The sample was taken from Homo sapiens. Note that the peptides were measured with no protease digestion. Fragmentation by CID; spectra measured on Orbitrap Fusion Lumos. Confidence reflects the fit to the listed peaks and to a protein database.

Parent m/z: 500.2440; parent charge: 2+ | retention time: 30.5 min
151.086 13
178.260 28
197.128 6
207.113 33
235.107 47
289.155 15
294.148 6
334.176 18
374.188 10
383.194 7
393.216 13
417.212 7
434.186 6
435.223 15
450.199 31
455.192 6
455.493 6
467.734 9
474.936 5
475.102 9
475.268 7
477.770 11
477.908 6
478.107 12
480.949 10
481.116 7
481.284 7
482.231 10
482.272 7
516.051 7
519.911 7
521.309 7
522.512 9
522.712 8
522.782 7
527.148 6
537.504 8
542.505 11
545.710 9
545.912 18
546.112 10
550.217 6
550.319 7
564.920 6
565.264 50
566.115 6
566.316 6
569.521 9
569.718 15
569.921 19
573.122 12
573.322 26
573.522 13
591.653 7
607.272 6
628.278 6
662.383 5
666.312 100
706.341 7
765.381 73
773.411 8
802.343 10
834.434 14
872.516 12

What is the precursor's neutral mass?
998.473 Da = 2 × (m/z − 1.00728).

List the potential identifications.
YAVTGDVKM[+15.9949]
Confidence: 99%
Not ruled out: n/a

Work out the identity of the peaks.
- a2, 207.113
- b2, 235.107
- y2, 294.148
- b3, 334.176
- y7-H2O 2+, 374.188
- y7 2+, 383.194
- y3, 393.216
- b4-H2O, 417.212
- b4, 435.223
- y5, 565.264
- b6, 607.272
- y6, 666.312
- b7, 706.341
- y7, 765.381
- b8, 834.434

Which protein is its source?
Nuclear factor NF-kappa-B p105 subunit (NFKB1, P19838), residues 519 to 527.

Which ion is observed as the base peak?
The peak at m/z 666.312 comes from y6, that is, the last 6 residues (TGDVKM), charge 1+.

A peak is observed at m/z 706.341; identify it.
The ion b7 accounts for m/z 706.341: the first 7 residues (YAVTGDV), charge 1+.